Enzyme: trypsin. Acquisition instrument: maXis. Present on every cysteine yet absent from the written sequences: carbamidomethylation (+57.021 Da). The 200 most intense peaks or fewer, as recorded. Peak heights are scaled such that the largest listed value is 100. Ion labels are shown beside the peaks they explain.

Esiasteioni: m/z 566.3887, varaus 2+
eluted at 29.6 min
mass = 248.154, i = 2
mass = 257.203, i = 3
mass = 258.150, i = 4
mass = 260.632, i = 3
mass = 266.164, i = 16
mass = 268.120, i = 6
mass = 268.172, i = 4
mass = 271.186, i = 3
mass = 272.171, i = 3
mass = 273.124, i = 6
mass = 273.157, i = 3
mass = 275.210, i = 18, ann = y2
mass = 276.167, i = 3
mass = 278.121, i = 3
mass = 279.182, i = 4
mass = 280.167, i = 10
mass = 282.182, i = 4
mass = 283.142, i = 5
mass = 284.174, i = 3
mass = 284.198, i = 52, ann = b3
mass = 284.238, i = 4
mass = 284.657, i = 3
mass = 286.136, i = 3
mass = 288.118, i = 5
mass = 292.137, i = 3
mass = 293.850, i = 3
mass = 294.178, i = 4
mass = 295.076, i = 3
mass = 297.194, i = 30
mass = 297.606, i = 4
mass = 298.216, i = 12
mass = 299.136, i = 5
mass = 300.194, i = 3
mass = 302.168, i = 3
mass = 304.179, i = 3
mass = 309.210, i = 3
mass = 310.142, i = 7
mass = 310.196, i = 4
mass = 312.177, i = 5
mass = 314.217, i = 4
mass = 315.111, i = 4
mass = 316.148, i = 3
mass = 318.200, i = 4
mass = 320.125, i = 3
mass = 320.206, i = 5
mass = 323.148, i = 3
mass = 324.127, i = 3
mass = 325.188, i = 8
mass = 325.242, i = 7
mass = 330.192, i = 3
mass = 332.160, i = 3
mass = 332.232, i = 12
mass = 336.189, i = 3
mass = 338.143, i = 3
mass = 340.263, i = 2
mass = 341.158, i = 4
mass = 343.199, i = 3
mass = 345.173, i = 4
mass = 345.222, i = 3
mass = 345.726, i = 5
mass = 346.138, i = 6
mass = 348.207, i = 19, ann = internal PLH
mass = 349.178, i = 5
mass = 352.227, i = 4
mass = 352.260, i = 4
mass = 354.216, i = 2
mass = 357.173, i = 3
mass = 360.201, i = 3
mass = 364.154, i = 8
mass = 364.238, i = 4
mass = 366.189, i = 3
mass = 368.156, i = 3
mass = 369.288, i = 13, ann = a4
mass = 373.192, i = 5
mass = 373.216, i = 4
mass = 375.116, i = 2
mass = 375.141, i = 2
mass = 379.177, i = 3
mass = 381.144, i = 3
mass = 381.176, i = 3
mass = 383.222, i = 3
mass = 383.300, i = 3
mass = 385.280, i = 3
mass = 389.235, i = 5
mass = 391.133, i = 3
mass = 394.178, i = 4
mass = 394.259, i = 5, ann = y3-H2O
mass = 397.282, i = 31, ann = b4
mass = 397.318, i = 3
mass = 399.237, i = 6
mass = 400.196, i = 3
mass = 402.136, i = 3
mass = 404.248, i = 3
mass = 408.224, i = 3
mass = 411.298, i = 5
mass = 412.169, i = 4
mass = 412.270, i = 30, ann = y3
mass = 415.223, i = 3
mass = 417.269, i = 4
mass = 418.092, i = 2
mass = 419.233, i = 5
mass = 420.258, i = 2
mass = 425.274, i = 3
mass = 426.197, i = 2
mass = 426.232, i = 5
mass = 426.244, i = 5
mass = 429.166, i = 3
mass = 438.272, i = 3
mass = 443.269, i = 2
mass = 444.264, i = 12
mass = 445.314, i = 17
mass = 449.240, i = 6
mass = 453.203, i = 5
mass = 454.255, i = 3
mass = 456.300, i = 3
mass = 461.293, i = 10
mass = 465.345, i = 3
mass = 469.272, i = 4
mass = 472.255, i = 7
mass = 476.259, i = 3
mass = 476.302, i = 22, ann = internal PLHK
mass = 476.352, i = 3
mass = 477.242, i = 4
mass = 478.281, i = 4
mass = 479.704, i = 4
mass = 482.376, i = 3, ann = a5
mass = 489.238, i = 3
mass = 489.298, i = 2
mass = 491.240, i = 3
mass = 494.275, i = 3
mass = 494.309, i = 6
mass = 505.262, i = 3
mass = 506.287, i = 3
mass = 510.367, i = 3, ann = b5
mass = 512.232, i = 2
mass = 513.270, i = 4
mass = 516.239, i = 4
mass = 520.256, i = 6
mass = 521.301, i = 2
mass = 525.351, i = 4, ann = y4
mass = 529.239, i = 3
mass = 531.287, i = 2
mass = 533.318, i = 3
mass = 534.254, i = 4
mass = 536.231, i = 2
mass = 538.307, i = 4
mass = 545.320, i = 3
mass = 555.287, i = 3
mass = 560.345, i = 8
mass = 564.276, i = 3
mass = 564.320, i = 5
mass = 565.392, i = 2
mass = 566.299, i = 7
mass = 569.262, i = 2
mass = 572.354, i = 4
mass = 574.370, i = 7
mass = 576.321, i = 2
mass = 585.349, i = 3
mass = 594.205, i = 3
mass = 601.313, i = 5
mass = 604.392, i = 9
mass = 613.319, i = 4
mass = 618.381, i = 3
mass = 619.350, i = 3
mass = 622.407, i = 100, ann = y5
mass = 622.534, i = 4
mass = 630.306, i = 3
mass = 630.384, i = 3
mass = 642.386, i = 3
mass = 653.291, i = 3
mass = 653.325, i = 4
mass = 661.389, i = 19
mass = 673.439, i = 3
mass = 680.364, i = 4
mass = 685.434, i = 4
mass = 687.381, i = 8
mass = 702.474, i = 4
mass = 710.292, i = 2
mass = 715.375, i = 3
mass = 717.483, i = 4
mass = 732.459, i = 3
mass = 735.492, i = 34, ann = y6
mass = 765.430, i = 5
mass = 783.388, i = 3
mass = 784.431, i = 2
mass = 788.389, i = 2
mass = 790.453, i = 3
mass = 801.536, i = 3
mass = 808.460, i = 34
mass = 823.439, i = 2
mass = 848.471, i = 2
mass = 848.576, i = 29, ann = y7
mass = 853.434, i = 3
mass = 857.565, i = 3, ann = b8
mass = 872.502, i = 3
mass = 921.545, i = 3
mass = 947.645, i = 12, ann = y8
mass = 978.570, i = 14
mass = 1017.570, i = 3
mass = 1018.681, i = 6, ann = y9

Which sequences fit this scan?
IAVLLPLHKK
Chance of being right: 99%
Could also be: none